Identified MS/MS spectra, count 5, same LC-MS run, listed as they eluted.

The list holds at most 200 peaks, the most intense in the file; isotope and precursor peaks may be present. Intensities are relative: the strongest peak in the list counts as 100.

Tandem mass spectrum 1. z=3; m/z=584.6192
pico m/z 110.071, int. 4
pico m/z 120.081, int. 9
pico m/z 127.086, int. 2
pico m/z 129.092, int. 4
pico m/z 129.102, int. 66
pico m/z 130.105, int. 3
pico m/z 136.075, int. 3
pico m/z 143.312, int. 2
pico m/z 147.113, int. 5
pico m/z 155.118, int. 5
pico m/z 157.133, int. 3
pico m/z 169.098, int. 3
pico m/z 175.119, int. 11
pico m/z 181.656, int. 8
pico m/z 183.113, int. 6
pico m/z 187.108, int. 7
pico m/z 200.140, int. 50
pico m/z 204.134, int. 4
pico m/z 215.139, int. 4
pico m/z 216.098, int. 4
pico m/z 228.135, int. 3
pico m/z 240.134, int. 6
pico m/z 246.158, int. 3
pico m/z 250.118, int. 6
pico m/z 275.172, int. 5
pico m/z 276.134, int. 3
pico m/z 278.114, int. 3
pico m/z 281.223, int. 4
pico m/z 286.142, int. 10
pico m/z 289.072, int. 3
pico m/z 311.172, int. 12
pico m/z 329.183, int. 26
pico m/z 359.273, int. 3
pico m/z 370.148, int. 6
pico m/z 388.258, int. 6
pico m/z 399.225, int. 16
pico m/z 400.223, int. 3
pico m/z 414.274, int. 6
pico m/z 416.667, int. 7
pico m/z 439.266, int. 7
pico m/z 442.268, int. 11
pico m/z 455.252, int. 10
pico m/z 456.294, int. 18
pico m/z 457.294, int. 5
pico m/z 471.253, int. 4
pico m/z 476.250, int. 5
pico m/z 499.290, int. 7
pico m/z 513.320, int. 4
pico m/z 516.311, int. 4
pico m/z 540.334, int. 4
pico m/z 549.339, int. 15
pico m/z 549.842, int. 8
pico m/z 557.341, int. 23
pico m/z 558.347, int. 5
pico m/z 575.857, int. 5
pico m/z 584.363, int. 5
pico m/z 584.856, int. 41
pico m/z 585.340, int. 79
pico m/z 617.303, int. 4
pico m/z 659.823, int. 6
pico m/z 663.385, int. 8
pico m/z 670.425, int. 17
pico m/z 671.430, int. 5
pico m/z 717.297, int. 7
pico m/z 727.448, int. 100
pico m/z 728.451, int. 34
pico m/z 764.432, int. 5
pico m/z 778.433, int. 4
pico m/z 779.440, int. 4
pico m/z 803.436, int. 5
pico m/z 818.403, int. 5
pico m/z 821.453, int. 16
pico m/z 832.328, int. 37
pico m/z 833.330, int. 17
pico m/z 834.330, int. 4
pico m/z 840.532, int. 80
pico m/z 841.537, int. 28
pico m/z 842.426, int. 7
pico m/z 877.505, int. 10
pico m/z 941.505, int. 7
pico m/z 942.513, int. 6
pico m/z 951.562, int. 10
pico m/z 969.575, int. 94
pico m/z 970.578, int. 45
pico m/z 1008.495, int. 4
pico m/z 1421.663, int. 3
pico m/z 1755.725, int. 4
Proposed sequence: VRDEC(cam)GDVGTFQLAGK, strong, 90%
Chemical formula: C73H118N22O26S | Stretches of unproven order: V1-G6
Peaks accounted for:
mz,ion
120.081,b2-17^2+
129.102,y1-18
130.105,y1-18 13C
147.113,y1
187.108,y2-17
204.134,y2
275.172,y3
388.258,y4
416.667,b7^2+
499.290,y5-17
516.311,y5
663.385,y6
717.297,b6
764.432,y7
803.436,y8-18
821.453,y8
832.328,b7
833.330,b7 13C
834.330,b7 13C2
Apparently also in the isolation window: AKELGLTPLAR, charge 2, m/z 584.86; its peaks: y1 175.119, b2 200.140, y2 246.158, b3 329.183, b4 442.268, y4 456.294, y5 557.341, y6 670.425, y7 727.448, y8 840.532, y9 969.575

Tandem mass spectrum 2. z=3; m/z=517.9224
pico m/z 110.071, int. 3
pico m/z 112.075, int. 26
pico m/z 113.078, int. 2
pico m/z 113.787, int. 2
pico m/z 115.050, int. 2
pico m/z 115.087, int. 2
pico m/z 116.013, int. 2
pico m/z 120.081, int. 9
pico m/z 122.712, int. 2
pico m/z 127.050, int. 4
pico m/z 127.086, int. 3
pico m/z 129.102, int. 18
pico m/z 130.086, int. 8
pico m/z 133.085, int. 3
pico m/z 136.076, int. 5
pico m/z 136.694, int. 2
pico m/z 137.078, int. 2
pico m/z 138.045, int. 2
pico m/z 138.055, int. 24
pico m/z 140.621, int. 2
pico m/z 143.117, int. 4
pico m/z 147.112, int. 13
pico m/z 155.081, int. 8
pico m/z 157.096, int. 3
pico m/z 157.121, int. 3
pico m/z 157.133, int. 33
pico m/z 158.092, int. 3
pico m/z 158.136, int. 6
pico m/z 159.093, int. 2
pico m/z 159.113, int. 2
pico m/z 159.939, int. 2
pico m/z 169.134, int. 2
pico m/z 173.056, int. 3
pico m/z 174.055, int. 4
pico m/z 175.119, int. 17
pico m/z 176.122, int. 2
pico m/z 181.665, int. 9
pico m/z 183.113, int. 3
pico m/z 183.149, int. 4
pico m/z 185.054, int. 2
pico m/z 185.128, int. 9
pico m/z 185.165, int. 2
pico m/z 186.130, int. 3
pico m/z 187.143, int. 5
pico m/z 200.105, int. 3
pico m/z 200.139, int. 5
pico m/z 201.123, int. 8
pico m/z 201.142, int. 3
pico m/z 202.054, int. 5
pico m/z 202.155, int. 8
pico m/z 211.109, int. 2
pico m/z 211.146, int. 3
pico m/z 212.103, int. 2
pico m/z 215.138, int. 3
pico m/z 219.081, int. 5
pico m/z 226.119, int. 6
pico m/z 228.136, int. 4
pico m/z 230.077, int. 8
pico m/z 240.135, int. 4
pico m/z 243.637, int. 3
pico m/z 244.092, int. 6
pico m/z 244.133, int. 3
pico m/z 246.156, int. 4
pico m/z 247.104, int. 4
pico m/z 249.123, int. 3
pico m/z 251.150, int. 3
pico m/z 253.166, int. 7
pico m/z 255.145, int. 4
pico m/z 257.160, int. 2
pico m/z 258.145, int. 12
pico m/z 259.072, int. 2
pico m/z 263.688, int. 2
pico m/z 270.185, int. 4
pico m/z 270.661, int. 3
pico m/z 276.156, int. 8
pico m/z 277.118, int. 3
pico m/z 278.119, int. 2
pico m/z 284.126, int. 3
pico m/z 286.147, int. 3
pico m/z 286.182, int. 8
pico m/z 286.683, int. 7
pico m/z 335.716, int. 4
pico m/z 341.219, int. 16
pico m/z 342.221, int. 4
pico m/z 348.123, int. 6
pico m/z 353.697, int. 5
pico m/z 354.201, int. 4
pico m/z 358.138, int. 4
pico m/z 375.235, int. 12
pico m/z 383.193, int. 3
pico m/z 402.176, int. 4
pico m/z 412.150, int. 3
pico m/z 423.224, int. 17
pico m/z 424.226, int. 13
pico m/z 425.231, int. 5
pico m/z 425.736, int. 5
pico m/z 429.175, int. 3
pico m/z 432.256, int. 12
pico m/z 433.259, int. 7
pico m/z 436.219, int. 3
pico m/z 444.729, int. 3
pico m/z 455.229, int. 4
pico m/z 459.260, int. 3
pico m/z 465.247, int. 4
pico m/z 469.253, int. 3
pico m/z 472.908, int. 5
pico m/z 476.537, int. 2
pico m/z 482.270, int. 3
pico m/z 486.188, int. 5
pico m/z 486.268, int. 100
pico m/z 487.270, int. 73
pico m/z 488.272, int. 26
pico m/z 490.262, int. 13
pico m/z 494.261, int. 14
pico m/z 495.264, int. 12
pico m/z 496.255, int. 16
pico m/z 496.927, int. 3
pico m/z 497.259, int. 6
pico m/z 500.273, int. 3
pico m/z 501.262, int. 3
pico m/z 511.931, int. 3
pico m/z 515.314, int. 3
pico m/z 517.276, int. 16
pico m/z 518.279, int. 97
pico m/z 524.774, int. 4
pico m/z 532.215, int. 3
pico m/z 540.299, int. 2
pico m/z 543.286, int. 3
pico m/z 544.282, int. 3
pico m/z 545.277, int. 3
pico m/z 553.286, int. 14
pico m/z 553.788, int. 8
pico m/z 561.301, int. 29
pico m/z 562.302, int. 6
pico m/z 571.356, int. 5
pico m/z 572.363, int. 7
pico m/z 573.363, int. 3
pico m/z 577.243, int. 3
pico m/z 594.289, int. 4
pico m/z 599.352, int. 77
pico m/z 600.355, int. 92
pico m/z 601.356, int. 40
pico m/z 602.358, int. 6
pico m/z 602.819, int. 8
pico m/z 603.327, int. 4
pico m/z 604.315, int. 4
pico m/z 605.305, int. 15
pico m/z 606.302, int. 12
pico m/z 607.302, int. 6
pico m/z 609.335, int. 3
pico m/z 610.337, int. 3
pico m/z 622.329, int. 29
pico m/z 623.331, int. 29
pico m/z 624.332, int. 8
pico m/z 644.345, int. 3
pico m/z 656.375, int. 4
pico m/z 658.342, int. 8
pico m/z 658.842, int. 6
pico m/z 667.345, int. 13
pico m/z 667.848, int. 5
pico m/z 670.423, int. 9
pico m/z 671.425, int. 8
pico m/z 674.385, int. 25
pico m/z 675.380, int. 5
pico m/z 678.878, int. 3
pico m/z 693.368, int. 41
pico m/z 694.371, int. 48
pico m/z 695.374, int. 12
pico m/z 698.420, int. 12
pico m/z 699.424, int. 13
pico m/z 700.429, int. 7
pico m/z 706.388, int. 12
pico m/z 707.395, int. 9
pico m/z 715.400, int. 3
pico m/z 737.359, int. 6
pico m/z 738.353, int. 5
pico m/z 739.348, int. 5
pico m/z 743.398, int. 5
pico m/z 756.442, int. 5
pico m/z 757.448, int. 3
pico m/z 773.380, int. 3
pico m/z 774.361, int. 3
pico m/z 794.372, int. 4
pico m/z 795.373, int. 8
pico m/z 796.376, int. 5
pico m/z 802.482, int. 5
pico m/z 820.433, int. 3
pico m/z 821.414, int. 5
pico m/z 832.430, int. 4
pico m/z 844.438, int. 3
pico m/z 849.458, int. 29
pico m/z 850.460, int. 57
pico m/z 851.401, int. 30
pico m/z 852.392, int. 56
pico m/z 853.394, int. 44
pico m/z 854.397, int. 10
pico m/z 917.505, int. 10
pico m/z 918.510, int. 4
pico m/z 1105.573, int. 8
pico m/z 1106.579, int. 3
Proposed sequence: AM(ox)EVGMDKLADTVR, strong, 90%
Chemical formula: C63H110N18O23S2 | Stretches of unproven order: A1-M2, T12-V13
Peaks accounted for:
mz,ion
155.081,b2-64
158.092,y1-17
175.119,y1
176.122,y1 13C
219.081,b2
257.160,y2-17
284.126,b3-64
348.123,b3
375.235,y3
383.193,b4-64
429.175,b4-18
459.260,y8^2+
490.262,y4
524.774,y9^2+
543.286,y5-18
544.282,y5-17
553.286,y10^2+
553.788,y10^2+ 13C
561.301,y5
562.302,y5 13C
602.819,y11^2+
656.375,y6-18
658.342,y12-18^2+
658.842,y12-18^2+ 13C
667.345,y12^2+
667.848,y12^2+ 13C
674.385,y6
802.482,y7
917.505,y8
918.510,y8 13C
1105.573,y10
1106.579,y10 13C
Apparently also in the isolation window: LRTDLVGGDQAFEK, charge 3, m/z 516.94; its peaks: y1 147.112, y2 276.156, y3 423.224, b4 486.268, y4 494.261, b5 599.352, b6 698.420, y7 794.372

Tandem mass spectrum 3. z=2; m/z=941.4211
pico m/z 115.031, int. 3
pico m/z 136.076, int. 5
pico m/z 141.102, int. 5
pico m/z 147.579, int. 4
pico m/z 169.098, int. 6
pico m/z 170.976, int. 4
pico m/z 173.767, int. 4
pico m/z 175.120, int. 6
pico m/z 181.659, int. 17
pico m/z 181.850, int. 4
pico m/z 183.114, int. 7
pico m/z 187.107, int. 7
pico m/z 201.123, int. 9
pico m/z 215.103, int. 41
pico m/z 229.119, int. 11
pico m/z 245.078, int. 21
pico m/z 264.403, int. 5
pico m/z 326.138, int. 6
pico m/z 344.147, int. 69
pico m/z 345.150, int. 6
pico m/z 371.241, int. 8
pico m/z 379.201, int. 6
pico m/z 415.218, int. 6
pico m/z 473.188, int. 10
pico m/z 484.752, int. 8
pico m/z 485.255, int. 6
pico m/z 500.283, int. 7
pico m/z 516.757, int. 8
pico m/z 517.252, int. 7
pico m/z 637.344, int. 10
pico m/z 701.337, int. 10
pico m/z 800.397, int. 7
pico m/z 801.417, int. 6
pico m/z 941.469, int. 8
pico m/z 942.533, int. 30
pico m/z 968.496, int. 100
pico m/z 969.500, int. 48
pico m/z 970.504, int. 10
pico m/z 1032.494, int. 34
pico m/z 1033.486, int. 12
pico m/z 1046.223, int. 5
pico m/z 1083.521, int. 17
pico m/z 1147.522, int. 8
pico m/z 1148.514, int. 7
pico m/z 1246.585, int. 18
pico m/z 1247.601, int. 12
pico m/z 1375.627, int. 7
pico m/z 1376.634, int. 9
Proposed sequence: VDEVEYDPAYHELM(ox)R, strong, 90%
Chemical formula: C82H120N20O29S | Stretches of unproven order: V1-D2, V4-Y6, P8-Y10, H11-M14
Peaks accounted for:
mz,ion
136.076,Y immonium
175.120,y1
187.107,a2
215.103,b2
326.138,b3-18
344.147,b3
345.150,b3 13C
371.241,y3-64
473.188,int(DEVE)
484.752,y8-64^2+
485.255,y8-64^2+ 13C
500.283,y4-64
516.757,y8^2+
637.344,y5-64
701.337,y5
968.496,y8-64
969.500,y8-64 13C
970.504,y8-64 13C2
1032.494,y8
1083.521,y9-64
1147.522,y9
1246.585,y10-64
1375.627,y11-64
1376.634,y11-64 13C

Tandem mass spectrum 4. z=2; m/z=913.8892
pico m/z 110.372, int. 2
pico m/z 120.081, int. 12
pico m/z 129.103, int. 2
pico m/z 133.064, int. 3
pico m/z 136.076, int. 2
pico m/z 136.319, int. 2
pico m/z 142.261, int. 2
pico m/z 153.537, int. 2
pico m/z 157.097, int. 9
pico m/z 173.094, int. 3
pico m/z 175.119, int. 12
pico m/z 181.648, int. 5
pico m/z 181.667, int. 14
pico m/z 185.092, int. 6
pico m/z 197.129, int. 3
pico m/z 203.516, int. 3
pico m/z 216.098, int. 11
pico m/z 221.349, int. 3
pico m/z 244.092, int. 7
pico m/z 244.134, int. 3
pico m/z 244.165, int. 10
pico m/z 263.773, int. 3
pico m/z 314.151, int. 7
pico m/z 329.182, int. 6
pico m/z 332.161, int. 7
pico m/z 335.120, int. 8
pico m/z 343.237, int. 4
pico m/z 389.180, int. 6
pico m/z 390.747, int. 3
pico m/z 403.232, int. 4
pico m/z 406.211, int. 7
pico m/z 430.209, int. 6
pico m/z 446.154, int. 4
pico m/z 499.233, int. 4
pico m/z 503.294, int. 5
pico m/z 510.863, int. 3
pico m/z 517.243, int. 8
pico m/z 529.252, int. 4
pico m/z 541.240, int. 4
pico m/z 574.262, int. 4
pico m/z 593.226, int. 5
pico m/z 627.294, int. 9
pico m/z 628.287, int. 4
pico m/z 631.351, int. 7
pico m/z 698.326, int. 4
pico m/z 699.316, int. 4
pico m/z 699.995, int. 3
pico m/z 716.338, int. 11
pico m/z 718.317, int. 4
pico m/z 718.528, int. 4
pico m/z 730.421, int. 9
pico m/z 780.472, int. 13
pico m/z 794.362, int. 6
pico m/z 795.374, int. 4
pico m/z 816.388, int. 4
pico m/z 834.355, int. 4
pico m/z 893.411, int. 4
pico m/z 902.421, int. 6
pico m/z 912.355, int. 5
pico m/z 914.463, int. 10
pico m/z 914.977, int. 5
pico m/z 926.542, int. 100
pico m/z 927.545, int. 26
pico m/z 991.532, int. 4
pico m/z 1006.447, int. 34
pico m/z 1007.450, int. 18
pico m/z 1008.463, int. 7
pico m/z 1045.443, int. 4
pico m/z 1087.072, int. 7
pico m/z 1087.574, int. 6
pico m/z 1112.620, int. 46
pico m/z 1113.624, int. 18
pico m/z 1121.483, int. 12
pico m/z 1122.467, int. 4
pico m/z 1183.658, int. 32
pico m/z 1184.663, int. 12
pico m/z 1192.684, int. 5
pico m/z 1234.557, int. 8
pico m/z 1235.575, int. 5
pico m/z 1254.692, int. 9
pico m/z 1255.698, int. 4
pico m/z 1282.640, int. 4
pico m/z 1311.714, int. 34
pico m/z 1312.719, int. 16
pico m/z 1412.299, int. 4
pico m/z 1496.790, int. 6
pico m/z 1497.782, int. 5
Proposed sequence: DSDQFLDPDEFDVER, very strong, 99%
Chemical formula: C78H111N19O32 | Stretches of unproven order: D1-Q4, P8-D9, E10-D12, V13-E14
Peaks accounted for:
mz,ion
120.081,F immonium
175.119,y1
403.232,y3
446.154,b4
593.226,b5
794.362,y6
1006.447,y8
1007.450,y8 13C
1121.483,y9
1234.557,y10
Apparently also in the isolation window: SPFGQGAAWPVVQTVQR, charge 2, m/z 914.48; its peaks: b2 185.092, b3 332.161, b4 389.180, y4 503.294, b5 517.243, b6 574.262, y5 631.351, b8 716.338, y6 730.421, b9 902.421, y8 926.542, y9 1112.620, y10 1183.658, y11 1254.692, y12 1311.714, y14 1496.790

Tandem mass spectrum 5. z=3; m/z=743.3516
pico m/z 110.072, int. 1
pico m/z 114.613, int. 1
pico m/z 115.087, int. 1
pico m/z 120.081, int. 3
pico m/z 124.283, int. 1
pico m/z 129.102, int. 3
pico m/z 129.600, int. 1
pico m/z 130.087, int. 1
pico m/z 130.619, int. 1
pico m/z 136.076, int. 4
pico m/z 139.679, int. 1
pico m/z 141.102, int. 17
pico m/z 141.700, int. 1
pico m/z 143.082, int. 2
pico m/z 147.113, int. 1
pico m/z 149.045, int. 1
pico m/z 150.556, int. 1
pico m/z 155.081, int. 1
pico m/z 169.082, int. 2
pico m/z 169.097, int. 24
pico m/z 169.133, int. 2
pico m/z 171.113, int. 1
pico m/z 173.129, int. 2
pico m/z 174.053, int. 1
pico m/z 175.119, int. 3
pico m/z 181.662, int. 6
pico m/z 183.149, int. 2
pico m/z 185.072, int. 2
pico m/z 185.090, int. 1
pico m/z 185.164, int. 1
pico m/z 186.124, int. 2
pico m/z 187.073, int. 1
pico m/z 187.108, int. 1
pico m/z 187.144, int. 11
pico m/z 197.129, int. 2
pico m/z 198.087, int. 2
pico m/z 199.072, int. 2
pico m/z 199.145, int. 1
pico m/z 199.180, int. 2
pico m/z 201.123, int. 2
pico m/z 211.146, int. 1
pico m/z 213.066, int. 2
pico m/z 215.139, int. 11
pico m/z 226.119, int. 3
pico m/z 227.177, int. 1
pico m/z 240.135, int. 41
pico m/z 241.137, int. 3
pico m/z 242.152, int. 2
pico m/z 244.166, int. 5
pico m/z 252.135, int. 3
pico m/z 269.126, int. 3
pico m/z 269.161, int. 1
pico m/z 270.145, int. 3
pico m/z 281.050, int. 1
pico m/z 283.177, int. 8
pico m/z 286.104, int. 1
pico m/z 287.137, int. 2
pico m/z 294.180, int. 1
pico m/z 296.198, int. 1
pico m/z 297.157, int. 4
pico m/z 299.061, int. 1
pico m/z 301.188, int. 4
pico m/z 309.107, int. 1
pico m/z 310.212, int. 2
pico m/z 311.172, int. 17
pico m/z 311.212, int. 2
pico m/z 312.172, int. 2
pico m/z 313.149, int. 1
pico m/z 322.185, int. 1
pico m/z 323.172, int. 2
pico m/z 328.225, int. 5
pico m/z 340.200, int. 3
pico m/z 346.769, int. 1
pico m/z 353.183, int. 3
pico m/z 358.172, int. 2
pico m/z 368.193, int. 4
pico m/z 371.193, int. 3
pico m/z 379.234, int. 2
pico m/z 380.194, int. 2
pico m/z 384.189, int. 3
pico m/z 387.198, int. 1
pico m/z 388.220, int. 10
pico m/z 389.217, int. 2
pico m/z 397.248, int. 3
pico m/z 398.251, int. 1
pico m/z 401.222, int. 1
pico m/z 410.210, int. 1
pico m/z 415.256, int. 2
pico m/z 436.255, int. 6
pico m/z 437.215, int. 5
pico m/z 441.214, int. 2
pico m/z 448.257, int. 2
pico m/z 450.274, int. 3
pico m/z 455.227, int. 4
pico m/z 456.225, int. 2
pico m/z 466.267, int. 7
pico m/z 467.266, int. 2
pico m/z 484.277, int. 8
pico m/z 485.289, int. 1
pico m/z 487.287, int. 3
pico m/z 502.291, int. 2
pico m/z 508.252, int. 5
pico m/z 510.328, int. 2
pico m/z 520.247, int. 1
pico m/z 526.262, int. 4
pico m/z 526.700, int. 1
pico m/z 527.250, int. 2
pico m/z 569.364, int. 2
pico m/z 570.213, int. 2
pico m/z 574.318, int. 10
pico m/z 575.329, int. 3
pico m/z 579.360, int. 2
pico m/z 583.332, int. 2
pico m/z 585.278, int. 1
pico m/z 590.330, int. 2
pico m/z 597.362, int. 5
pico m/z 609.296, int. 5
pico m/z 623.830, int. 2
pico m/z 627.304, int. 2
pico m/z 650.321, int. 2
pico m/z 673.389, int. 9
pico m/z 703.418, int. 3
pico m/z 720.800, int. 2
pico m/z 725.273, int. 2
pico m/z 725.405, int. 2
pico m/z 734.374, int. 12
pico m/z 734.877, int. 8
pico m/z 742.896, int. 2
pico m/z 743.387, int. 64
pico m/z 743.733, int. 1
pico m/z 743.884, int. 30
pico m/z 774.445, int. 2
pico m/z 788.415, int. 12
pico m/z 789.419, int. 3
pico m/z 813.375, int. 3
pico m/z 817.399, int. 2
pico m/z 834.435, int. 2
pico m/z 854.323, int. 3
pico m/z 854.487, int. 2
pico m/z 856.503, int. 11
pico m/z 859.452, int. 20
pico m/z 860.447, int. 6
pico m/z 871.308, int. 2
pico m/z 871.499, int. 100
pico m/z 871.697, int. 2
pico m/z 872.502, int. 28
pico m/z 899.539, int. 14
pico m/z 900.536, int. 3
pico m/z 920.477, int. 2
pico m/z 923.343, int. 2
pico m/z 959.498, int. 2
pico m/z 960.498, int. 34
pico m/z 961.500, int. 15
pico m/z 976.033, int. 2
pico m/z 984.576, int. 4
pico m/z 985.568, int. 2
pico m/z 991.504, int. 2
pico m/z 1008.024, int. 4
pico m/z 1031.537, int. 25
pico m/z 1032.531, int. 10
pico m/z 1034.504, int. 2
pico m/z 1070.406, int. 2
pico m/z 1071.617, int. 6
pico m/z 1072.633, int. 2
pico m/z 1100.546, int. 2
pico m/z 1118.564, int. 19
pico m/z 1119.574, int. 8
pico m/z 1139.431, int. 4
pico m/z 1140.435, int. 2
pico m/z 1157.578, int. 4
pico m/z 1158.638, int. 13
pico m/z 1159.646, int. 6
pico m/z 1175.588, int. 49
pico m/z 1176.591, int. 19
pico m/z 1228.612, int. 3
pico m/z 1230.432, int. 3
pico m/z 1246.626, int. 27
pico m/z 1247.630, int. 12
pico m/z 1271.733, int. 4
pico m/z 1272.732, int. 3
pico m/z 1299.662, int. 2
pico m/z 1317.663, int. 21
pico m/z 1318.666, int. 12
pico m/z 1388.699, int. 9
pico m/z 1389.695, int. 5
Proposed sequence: HQQDTDESEC(cam)VPVLMAALGK, strong, 90%
Chemical formula: C92H150N26O34S2 | Stretches of unproven order: H1-E7, S8-E9, P12-V13, M15-G19
Peaks accounted for:
mz,ion
110.072,H immonium
129.102,y1-18
130.087,y1-17
147.113,y1
186.124,y2-18
187.108,y2-17
450.274,y9^2+
526.700,b9-18^2+
590.330,y6
703.418,y7
854.323,b7
899.539,y9
900.536,y9 13C
923.343,b8-18
1070.406,b9
1158.638,y11
1159.646,y11 13C
1230.432,b10

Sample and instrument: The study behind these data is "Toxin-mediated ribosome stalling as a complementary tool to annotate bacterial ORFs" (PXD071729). Species: Mycobacterium tuberculosis H37Rv. enzyme=trypsin. Tandem mass spectra were obtained on Orbitrap Eclipse.